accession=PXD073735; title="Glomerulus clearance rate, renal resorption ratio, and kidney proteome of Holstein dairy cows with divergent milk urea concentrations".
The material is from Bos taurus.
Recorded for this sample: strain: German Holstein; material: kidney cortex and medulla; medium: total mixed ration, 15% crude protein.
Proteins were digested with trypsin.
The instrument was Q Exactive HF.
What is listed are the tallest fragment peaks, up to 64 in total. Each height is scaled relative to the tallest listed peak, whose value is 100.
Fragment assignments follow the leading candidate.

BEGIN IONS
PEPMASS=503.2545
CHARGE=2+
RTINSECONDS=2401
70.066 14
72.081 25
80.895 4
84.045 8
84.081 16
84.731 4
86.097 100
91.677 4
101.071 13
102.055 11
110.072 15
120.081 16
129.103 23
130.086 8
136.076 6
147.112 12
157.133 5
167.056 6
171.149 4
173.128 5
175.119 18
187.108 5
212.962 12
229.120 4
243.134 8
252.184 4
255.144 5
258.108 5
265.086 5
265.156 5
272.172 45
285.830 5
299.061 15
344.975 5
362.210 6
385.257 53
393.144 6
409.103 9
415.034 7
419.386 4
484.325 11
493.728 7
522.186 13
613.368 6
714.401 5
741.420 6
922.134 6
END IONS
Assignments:
* 70.066 = immonium P
* 72.081 = immonium V
* 84.045 = immonium E-H2O
* 86.097 = immonium L/I
* 101.071 = immonium Q
* 102.055 = immonium E
* 175.119 = y1
* 229.120 = int(EV)
* 255.144 = y2-NH3
* 258.108 = int(QE)
* 265.086 = b2
* 272.172 = y2
* 362.210 = y6-H2O^2
* 385.257 = y3
* 393.144 = b3
* 409.103 = int(C(+47.98)QE)
* 484.325 = y4
* 522.186 = b4
* 613.368 = y5
* 741.420 = y6
Putative IDs:
1. IC(+47.98)QEVLPR | 90%
Monoisotopic mass: 1004.4961 Da
Error: -1.6 ppm
Explained intensity: 63%
Bonds covered: 6 of 7
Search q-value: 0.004
Source protein: Glioblastoma amplified sequence (NIPSNAP2, Q3SWX4)
Protein positions: 92-99
Organism: Bos taurus